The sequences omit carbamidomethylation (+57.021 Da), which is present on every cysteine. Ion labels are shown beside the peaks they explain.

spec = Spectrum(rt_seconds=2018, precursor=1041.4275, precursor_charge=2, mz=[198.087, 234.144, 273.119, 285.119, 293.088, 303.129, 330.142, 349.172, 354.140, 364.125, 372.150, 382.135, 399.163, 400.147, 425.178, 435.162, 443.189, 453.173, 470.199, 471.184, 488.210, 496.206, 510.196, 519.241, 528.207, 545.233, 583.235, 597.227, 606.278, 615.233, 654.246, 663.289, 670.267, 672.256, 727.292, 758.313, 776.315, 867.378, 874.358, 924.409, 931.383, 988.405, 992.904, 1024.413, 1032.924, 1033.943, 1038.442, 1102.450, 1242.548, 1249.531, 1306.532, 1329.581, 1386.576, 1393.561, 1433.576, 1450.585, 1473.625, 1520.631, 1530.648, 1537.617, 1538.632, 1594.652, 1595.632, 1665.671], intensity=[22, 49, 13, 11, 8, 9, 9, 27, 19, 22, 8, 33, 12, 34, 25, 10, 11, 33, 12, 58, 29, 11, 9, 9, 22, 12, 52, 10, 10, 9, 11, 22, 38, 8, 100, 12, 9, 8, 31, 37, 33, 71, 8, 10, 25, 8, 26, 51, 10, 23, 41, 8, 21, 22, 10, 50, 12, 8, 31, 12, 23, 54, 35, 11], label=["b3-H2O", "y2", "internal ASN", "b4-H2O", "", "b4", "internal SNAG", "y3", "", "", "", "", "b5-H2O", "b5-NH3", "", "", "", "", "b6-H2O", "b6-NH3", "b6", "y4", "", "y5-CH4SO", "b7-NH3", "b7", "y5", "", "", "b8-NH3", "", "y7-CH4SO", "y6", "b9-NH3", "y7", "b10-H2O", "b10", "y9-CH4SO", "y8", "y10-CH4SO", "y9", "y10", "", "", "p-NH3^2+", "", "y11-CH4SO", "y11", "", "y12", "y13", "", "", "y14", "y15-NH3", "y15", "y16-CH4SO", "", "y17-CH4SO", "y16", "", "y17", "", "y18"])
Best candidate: GSASNAGSGSGFNGGFGSSM(ox)DSK - very strong, 99%
Mods: oxidation on M20; Elemental formula: C82H124N26O36S; Precursor error: +0.6 ppm; Intensity explained: 77%; Bond coverage: 18 of 22; Protein: TAR DNA-binding protein 43 (TARDBP, Q13148); Organism: Homo sapiens; Measured neutral mass: 2080.840 Da; Order not fixed by the main ion series: G1-S4, S22-K23

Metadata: Biological source: Homo sapiens. The experiment used HCD for fragmentation.